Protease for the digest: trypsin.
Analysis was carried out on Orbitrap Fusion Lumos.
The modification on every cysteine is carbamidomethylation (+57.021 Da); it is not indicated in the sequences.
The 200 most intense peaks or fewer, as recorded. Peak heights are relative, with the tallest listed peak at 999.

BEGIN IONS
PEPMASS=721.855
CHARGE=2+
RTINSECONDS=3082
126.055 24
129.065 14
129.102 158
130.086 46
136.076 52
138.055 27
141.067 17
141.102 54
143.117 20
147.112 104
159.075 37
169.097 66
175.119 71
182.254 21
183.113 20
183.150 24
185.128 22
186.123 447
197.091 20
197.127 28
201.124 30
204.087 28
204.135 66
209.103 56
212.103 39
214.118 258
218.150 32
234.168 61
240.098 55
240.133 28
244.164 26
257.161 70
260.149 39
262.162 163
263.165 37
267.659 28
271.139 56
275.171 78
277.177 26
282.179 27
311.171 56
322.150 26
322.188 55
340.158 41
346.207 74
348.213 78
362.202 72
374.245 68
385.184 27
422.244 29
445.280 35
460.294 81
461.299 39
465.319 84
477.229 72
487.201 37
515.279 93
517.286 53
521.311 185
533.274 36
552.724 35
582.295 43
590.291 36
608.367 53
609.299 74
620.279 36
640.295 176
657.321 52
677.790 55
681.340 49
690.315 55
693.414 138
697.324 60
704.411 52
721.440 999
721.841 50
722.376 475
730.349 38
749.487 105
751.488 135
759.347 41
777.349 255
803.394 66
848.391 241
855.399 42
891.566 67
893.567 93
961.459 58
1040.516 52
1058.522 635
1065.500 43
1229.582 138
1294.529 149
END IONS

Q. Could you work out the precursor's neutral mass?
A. Applying (m/z − 1.00728) × 2 yields 1441.695 Da.

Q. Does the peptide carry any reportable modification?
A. No, nothing to report.

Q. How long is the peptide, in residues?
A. Residue count: 14.

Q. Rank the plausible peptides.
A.
1. NVGNPLAHYDGTGK 99%

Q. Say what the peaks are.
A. 129.102 y1-H2O+, 130.086 y1-NH3+, 136.076 imm(Y), 141.067 int GT-H2O, 147.112 y1+, 159.075 int GT, 185.128 int LA, 186.123 a2+, 197.091 b2-NH3+, 204.135 y2+, 209.103 int AH, 212.103 int NP, 214.118 b2+, 271.139 b3+, 282.179 int PLA, 322.188 int LAH, 362.202 y4+, 385.184 b4+, 477.229 y5+, 620.279 b12++, 640.295 y6+, 697.324 int PLAHYD, 759.347 y7-H2O+, 777.349 y7+, 848.391 y8+, 961.459 y9+, 1040.516 y10-H2O+, 1058.522 y10+, 1229.582 y12+

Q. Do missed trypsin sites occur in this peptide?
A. No site was missed.

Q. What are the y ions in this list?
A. y1, y2, y4, y5, y6, y7, y8, y9, y10 and y12.